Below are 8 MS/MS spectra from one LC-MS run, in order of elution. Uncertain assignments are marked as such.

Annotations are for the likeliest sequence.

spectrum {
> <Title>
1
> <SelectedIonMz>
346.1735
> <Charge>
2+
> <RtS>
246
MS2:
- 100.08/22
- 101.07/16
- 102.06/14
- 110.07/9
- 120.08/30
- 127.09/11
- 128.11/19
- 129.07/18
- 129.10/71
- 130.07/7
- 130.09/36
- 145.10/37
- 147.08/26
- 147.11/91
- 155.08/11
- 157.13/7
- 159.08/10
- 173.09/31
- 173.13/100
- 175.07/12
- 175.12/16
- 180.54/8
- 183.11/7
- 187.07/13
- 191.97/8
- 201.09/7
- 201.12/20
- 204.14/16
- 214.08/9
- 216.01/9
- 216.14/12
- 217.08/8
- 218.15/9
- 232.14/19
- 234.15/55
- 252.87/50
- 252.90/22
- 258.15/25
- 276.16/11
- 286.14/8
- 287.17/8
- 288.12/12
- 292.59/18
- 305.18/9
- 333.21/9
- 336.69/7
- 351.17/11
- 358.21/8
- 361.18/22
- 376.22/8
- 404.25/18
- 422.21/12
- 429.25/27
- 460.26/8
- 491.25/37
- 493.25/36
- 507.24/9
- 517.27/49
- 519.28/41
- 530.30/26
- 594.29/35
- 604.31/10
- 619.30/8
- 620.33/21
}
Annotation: 175.12 -> y1, 232.14 -> y2, 361.18 -> y3, 460.26 -> y4, 517.27 -> y5, 604.31 -> y6, 175.07 -> b2, 214.08 -> b3-H2O, 147.08 -> a2, 102.06 -> E immonium
Sequences that fit:
1) SSGVEGR, very likely, 90%
Bonds covered: 6 of 6
Precursor neutral mass: 690.332 Da
Order taken from the database: none

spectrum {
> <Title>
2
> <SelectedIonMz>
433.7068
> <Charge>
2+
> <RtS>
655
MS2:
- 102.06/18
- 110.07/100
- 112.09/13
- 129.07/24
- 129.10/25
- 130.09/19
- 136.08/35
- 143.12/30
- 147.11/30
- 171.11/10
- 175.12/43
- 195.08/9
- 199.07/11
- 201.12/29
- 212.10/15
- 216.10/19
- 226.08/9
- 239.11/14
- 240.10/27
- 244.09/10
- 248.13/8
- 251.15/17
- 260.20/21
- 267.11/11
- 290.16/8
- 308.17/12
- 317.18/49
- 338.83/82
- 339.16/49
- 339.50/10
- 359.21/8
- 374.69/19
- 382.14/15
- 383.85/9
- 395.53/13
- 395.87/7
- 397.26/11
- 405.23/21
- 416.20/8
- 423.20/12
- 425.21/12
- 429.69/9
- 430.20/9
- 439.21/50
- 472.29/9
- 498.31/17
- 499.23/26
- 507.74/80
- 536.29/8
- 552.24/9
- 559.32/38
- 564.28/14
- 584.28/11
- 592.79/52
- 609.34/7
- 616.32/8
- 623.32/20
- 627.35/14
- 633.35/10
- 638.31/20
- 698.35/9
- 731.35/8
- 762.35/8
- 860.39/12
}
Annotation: 175.12 -> y1, 423.20 -> y3, 536.29 -> y4, 623.32 -> y5, 244.09 -> b2, 359.21 -> y3-CH4SO, 472.29 -> y4-CH4SO, 559.32 -> y5-CH4SO, 226.08 -> b2-H2O, 216.10 -> a2, 102.06 -> E immonium, 112.09 -> R-NH3 immonium
Sequences that fit:
1) NESLTM[+15.9949]R, very likely, 90%
Bonds covered: 4 of 6
Precursor neutral mass: 865.399 Da
Order taken from the database: N1-E2, T5-M6

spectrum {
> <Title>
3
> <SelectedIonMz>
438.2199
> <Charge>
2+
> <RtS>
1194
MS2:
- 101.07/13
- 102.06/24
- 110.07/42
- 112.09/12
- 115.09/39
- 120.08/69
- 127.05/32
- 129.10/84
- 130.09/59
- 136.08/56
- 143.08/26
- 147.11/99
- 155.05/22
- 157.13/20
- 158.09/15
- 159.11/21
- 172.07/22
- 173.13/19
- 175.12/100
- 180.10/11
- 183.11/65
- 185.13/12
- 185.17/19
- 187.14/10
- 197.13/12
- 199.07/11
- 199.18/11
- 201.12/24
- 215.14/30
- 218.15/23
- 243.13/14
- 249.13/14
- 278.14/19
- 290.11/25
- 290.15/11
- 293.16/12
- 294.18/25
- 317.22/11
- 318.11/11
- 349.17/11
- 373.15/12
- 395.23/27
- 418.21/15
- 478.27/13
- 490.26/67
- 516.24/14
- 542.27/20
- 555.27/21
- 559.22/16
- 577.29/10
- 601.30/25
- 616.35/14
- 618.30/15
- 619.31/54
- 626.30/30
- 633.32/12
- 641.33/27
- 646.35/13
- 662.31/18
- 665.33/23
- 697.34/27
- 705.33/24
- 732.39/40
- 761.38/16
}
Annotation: 147.11 -> y1, 218.15 -> y2, 317.22 -> y3, 665.33 -> y6, 559.22 -> b5, 129.10 -> y1-H2O, 130.09 -> y1-NH3, 201.12 -> y2-NH3, 183.11 -> a2, 101.07 -> Q immonium
Sequences that fit:
1) [-17.0265]-QVSNM[+15.9949]VAK, near certain, 99%
Bonds covered: 4 of 7
Precursor neutral mass: 874.425 Da
Order taken from the database: Q1-V2, S3-M5
Probably mixed in: KHEAFESDLAAHQDR, charge 4, m/z 439.21; its peaks: 175.12 -> y1, 290.15 -> y2, 418.21 -> y3, 555.27 -> y4, 626.30 -> y5, 697.34 -> y6

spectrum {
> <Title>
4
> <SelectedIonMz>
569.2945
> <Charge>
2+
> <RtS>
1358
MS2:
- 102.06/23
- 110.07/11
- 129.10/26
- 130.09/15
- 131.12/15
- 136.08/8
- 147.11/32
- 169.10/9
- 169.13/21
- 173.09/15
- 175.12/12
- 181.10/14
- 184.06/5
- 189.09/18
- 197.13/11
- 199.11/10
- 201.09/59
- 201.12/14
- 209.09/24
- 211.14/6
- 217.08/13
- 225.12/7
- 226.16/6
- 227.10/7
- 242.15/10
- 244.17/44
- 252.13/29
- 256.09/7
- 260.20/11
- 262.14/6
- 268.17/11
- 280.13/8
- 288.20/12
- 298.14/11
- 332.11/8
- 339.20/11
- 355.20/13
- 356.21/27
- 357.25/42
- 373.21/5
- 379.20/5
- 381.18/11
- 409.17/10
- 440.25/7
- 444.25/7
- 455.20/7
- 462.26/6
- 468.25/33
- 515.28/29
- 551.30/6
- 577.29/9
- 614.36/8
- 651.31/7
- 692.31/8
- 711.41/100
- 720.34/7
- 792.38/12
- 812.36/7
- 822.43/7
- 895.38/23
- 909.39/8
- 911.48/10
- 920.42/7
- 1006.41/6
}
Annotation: 147.11 -> y1, 244.17 -> y2, 373.21 -> y3, 444.25 -> y4, 515.28 -> y5, 614.36 -> y6, 711.41 -> y7, 356.21 -> y7++, 911.48 -> y9, 227.10 -> b2, 298.14 -> b3, 129.10 -> y1-H2O, 130.09 -> y1-NH3, 226.16 -> y2-H2O, 355.20 -> y3-H2O, 822.43 -> y8-H2O, 209.09 -> b2-H2O, 280.13 -> b3-H2O, 409.17 -> b4-H2O, 102.06 -> a1, 199.11 -> a2, 169.10 -> PA internal, 169.13 -> PV-CO internal, 173.09 -> AE-CO internal, 197.13 -> PV internal, 201.09 -> AE internal, 242.15 -> VAA internal, 268.17 -> PVA internal, 339.20 -> PVAA internal, 468.25 -> PVAAE internal
Sequences that fit:
1) EPAEPVAAEPK, near certain, 99%
Bonds covered: 9 of 10
Precursor neutral mass: 1136.574 Da
Order taken from the database: E1-P2

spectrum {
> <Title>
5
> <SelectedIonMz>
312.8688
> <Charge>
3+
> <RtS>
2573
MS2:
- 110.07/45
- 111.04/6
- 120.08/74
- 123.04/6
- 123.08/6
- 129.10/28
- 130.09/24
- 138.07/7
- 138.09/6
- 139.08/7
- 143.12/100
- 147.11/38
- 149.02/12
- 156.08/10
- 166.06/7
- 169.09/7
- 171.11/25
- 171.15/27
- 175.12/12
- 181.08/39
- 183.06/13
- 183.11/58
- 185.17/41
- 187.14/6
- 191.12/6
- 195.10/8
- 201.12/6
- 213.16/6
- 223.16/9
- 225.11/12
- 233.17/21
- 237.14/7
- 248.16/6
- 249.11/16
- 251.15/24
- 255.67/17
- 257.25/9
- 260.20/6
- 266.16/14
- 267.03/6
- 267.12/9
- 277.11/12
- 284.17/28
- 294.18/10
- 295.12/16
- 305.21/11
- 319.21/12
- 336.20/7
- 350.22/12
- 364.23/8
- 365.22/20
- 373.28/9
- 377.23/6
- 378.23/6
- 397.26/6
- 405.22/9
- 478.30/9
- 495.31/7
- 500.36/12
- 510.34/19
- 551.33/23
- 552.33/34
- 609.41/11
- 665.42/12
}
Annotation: 147.11 -> y1, 260.20 -> y2, 373.28 -> y3, 187.14 -> y3++, 510.34 -> y4, 255.67 -> y4++, 609.41 -> y5, 305.21 -> y5++, 129.10 -> y1-H2O, 130.09 -> y1-NH3, 201.12 -> a2, 110.07 -> H immonium
Sequences that fit:
1) EVVVHLLK, very likely, 90%
Bonds covered: 5 of 7
Precursor neutral mass: 935.585 Da
Order taken from the database: E1-V3

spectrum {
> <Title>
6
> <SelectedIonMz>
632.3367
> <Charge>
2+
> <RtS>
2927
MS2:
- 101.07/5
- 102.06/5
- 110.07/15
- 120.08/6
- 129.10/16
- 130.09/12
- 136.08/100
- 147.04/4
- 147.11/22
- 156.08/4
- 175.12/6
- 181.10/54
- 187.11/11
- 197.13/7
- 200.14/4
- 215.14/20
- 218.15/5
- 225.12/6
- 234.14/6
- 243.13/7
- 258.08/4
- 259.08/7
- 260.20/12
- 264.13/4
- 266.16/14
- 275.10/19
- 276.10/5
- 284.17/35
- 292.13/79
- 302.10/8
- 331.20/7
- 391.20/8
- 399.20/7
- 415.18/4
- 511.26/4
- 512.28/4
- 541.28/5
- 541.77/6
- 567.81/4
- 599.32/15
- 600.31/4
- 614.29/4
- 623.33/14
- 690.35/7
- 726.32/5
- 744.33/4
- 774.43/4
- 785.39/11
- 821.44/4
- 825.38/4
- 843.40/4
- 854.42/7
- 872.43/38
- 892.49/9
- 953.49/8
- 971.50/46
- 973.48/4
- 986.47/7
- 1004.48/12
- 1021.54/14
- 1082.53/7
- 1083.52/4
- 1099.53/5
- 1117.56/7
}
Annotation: 147.11 -> y1, 260.20 -> y2, 892.49 -> y7, 1021.54 -> y8, 567.81 -> y9++, 243.13 -> b2, 1117.56 -> b9, 129.10 -> y1-H2O, 130.09 -> y1-NH3, 225.12 -> b2-H2O, 986.47 -> b8-H2O, 102.06 -> a1, 215.14 -> a2, 623.33 -> precursor-H2O++, 120.08 -> F immonium
Sequences that fit:
1) ELEAFREELK, very likely, 95%
Bonds covered: 5 of 9
Precursor neutral mass: 1262.659 Da
Order taken from the database: A4-E8

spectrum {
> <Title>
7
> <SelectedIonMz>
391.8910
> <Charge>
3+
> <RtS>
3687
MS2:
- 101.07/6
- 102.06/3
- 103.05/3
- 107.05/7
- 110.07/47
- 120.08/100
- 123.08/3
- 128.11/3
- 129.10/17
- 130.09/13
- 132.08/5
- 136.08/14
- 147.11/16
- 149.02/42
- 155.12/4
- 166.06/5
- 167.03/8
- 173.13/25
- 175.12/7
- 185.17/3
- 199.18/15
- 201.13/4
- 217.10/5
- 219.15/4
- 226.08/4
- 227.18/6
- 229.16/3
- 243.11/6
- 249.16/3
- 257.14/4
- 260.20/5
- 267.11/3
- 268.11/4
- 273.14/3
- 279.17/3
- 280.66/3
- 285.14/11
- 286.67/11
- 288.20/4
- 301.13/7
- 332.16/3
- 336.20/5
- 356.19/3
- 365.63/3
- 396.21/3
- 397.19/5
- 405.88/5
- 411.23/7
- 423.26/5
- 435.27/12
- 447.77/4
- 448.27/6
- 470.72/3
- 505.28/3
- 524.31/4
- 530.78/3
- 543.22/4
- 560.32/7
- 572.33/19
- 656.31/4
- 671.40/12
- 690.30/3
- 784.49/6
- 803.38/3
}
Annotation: 175.12 -> y1, 288.20 -> y2, 435.27 -> y3, 572.33 -> y4, 286.67 -> y4++, 671.40 -> y5, 336.20 -> y5++, 784.49 -> y6, 448.27 -> y7-NH3++, 505.28 -> y8-NH3++, 243.11 -> NQ internal, 257.14 -> HF-CO internal, 285.14 -> HF internal, 356.19 -> NQL internal, 101.07 -> Q immonium, 110.07 -> H immonium, 120.08 -> F immonium
Sequences that fit:
1) FNQLVHFLR, near certain, 99%
Bonds covered: 6 of 8
Precursor neutral mass: 1172.651 Da
Order taken from the database: F1-Q3

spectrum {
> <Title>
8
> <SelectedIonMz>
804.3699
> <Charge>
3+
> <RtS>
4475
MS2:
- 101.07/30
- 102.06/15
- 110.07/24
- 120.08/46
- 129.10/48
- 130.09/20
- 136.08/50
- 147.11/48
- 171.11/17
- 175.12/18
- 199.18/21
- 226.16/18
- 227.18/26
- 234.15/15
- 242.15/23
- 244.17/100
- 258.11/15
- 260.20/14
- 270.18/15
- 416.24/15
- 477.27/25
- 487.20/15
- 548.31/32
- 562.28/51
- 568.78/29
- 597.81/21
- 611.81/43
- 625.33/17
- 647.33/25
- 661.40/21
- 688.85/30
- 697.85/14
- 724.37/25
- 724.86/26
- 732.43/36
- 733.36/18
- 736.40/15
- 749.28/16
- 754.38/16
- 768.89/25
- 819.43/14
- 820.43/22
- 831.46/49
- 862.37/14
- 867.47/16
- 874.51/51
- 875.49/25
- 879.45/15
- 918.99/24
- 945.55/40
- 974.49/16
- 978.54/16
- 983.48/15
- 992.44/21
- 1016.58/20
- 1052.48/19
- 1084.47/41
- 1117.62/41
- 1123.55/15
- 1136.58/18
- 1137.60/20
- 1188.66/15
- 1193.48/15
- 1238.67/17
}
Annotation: 147.11 -> y1, 244.17 -> y2, 1193.48 -> b10, 1084.47 -> b18++, 129.10 -> y1-H2O, 130.09 -> y1-NH3, 226.16 -> y2-H2O, 101.07 -> Q immonium, 102.06 -> E immonium, 110.07 -> H immonium, 120.08 -> F immonium
Sequences that fit:
1) SREDM[+15.9949]TEAEQIIFDHFSDPK, toss-up, 60%
Precursor neutral mass: 2410.088 Da
Probably mixed in: KVEHEISEGNVATAAAAALASAATK, charge 3, m/z 804.10; its peaks: 477.27 -> y5, 548.31 -> y6, 732.43 -> y8, 736.40 -> b6, 874.51 -> y10, 1016.58 -> y12, 1117.62 -> y13, 1123.55 -> b10, 1188.66 -> y14

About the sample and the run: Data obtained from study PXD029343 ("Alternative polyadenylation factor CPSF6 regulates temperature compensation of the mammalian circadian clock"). In terms of species, the sample is from Homo sapiens. Digested with trypsin. Which instrument and fragmentation? Q Exactive HF and HCD.